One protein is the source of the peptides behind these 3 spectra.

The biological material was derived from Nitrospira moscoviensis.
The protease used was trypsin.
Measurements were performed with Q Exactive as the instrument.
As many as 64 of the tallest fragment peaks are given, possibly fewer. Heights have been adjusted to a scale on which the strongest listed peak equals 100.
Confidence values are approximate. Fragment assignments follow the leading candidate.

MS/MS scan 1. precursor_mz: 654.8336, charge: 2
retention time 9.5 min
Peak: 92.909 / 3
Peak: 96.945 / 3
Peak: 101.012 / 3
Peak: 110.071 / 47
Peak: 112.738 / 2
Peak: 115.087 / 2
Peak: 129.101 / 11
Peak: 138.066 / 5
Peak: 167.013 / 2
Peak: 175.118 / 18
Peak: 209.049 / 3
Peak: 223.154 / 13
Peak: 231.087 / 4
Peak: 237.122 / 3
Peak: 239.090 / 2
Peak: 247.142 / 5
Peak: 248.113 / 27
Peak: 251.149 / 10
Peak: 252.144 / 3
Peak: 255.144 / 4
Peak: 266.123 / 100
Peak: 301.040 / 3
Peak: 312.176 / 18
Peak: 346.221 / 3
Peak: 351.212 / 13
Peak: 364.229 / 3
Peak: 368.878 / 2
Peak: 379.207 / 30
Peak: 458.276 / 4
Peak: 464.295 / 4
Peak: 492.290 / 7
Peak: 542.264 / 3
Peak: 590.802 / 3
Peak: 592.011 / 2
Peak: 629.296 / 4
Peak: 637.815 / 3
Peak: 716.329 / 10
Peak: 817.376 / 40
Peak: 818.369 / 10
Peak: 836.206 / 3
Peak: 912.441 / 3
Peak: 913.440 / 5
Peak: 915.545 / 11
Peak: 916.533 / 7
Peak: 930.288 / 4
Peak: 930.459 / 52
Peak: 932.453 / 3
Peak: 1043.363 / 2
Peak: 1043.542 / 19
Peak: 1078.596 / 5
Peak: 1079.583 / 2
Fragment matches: y1+ +R (175.118); y2+ +H (312.176); y4+ +TE (542.264); y5+ +S (629.296); y6+ +S (716.329); y7+ +T (817.376); y8+ +I (930.459); y9+ +I (1043.542); y10++ +H (590.802); b3+ +GAH (266.123); b4+ +I (379.207); b5+ +I (492.290); y8-H2O+ (912.441); y8-NH3+ (913.440); b3-H2O+ (248.113); a4+ (351.212); a5+ (464.295); internal HI-CO (223.154); internal HI (251.149); Imm-H (110.071)
Peptide: GAHIITSSTEHR (prob. 0.99)

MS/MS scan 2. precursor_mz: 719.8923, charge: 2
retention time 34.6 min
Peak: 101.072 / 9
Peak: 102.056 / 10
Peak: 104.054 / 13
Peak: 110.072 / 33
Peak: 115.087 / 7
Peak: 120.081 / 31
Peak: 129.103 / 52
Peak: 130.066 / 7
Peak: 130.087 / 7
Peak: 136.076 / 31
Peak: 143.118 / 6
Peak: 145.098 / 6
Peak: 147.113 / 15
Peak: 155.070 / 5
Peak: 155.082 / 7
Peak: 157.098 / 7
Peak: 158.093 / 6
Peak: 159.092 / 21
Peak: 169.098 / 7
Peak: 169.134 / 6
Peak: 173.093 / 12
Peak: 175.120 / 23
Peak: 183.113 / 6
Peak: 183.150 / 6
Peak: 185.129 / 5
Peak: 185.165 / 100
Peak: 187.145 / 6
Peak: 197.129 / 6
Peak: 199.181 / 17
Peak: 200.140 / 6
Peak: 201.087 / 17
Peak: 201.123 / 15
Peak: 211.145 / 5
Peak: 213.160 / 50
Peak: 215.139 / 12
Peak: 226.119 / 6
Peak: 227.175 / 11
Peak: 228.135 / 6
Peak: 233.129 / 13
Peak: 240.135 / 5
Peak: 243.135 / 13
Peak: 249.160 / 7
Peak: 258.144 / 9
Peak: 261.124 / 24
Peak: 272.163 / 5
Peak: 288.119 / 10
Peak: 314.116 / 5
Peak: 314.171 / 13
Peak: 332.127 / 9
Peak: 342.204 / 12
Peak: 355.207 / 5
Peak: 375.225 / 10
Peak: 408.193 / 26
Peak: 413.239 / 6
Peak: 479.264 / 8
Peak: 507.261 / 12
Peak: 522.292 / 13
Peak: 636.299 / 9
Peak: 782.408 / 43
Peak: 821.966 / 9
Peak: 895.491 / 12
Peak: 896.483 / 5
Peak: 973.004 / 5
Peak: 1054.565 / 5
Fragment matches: y1+ +K (147.113); y3+ +VE (375.225); y4+ +F (522.292); y6+ +PY (782.408); y7+ +L (895.491); b2+ +VL (213.160); b3+ +E (342.204); b4+ +A (413.239); y1-H2O+ (129.103); y1-NH3+ (130.087); y2-H2O+ (258.144); a2+ (185.165); internal EAM-H2O (314.116); internal LEA (314.171); internal EAM (332.127); internal PYF (408.193); internal PYFV (507.261); internal PYFVE (636.299); Imm-E (102.056); Imm-M (104.054); Imm-F (120.081); Imm-Y (136.076)
Peptide: VLEAMLPYFVEK (prob. 0.90)

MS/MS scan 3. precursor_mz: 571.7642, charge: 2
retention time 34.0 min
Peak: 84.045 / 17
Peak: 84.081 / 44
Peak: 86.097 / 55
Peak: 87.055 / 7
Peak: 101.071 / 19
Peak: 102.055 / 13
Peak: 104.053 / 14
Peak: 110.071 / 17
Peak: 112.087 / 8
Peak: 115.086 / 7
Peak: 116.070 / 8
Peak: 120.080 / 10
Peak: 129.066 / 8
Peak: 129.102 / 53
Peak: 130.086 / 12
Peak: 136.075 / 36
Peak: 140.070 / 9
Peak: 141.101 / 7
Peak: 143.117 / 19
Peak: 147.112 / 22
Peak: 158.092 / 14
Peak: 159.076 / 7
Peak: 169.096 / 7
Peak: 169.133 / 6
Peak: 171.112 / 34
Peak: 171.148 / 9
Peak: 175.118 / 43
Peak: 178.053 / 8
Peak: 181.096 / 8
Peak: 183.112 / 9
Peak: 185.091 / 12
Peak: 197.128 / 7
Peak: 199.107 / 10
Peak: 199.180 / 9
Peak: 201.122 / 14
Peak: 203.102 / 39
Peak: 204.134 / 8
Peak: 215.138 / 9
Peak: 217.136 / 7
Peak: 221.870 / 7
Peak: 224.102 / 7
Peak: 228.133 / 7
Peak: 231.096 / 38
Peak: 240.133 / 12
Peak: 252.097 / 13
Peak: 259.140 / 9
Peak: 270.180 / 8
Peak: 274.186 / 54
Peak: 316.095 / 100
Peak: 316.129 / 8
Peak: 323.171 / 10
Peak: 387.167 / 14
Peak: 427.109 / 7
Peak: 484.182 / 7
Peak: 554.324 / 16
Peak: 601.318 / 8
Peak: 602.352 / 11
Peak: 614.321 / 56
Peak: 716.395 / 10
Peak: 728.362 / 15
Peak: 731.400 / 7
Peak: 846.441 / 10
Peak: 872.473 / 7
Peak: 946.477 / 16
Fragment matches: y1+ +R (175.118); y2+ +V (274.186); y5+ +PQD (614.321); y6+ +N (728.362); b3+ +(-17.03)-QGM(+15.99) (316.095); y1-NH3+ (158.092); b3-CH4SO+ (252.097); a1+ (84.045); Imm-N (87.055); Imm-Q (101.071); Imm-M (104.053); Imm-R-NH3 (112.087)
Peptide: (-17.03)-QGM(+15.99)VNPQDVR (prob. 0.99)

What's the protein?
Cysteine desulfurase IscS (iscS, A0A0K2GIC1).

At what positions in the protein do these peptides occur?
VLEAMLPYFVEK (19-30), GAHIITSSTEHR (92-103), QGMVNPQDVR (128-137).

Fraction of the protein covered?
In residues: 34 of 405, or 8%.